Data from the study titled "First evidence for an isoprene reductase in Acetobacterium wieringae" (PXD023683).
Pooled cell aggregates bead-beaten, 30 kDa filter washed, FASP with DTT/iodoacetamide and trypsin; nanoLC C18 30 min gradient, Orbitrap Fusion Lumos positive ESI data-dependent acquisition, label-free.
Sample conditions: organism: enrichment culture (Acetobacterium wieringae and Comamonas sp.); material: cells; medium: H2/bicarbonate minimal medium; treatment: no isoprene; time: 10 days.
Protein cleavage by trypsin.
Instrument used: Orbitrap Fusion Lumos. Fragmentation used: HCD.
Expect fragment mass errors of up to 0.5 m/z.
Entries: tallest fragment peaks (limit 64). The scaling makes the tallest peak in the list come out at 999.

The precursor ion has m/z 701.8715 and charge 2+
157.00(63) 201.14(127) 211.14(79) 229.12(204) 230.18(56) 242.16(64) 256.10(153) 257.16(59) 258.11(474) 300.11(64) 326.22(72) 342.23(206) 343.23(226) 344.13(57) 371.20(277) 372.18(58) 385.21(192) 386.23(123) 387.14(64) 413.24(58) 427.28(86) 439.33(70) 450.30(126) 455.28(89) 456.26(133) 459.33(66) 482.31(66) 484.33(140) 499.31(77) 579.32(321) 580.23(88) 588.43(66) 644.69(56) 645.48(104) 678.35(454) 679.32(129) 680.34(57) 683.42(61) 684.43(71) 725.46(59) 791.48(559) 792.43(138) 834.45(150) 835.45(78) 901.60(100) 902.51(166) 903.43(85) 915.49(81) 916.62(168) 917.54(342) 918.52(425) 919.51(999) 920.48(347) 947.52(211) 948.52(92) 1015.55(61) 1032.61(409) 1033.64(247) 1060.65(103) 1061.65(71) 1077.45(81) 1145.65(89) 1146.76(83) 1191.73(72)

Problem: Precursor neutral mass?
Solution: It is 1401.728 Da, since (m/z − 1.00728) × 2 gives that value.

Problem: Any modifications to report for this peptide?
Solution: No, none to report.

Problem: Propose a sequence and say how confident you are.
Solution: {"AADLLQLVEMSGR": 0.99}

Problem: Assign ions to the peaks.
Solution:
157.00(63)[?] 201.14(127)[?] 211.14(79)[?] 229.12(204)[?] 230.18(56)[?] 242.16(64)[?] 256.10(153)[?] 257.16(59)[?] 258.11(474)[b3+] 300.11(64)[?] 326.22(72)[?] 342.23(206)[?] 343.23(226)[a4+] 344.13(57)[?] 371.20(277)[b4+] 372.18(58)[b4+ M+1] 385.21(192)[?] 386.23(123)[?] 387.14(64)[?] 413.24(58)[?] 427.28(86)[?] 439.33(70)[?] 450.30(126)[y4+] 455.28(89)[?] 456.26(133)[a5+] 459.33(66)[?] 482.31(66)[?] 484.33(140)[b5+] 499.31(77)[?] 579.32(321)[y5+] 580.23(88)[y5+ M+1] 588.43(66)[?] 644.69(56)[?] 645.48(104)[?] 678.35(454)[y6+] 679.32(129)[y6+ M+1] 680.34(57)[?] 683.42(61)[?] 684.43(71)[?] 725.46(59)[b7+] 791.48(559)[y7+] 792.43(138)[y7+ M+1] 834.45(150)[?] 835.45(78)[?] 901.60(100)[y8-H2O+] 902.51(166)[y8-NH3+] 903.43(85)[y8-NH3+ M+1] 915.49(81)[?] 916.62(168)[?] 917.54(342)[?] 918.52(425)[?] 919.51(999)[y8+] 920.48(347)[y8+ M+1] 947.52(211)[?] 948.52(92)[?] 1015.55(61)[y9-NH3+] 1032.61(409)[y9+] 1033.64(247)[y9+ M+1] 1060.65(103)[?] 1061.65(71)[?] 1077.45(81)[?] 1145.65(89)[y10+] 1146.76(83)[?] 1191.73(72)[?]

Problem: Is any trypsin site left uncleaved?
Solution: No site was missed.

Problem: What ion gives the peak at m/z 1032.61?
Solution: m/z 1032.61 corresponds to y9+, i.e. the last 9 residues (LQLVEMSGR), charge 1+.

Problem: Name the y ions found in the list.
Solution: y4, y5, y6, y7, y8, y9 and y10.